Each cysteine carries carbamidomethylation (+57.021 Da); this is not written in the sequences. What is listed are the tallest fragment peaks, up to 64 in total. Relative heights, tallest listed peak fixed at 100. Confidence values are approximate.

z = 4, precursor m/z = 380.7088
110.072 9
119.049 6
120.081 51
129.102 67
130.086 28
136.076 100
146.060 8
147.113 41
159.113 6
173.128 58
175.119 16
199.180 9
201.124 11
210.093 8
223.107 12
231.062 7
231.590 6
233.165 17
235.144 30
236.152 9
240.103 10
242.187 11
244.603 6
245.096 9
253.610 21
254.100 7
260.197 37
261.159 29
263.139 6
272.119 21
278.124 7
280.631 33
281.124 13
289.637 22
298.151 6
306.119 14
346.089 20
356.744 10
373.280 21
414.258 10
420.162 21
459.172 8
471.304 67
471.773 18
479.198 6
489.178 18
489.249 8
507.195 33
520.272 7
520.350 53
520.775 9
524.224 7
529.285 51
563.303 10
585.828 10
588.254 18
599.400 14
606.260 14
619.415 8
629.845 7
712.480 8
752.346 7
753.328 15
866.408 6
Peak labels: Imm-Y at 136.08 | y4 at 471.30 | y9(2+) at 529.29 | a2 at 235.14 | internal-N(+0.98)DD at 346.09 | y8(2+) at 471.77 | y1 at 175.12 | y5 at 599.40 | y10(2+) at 585.83 | y6(2+) at 356.74 | y7(2+) at 414.26 | y9-NH3(2+) at 520.78 | y4(2+) at 236.15 | internal-LN(+0.98)DD at 459.17 | y6 at 712.48 | b2 at 263.14
Hits:
1) VYSLN(+0.98)DDLKPAKR, 99%
Mods: deamidation on N5
Calculated mass: 1518.8042 Da
Bond coverage: 9 of 12
Protein's organism: Homo sapiens
Neutral mass: 1518.806 Da

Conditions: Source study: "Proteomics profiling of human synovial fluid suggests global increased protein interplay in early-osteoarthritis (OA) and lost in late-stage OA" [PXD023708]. Sample organism: Homo sapiens. Conditions of this sample: material: synovial fluid; clinical group: knee osteoarthritis. The proteins were cleaved with trypsin. Setup: Q Exactive HF-X, HCD.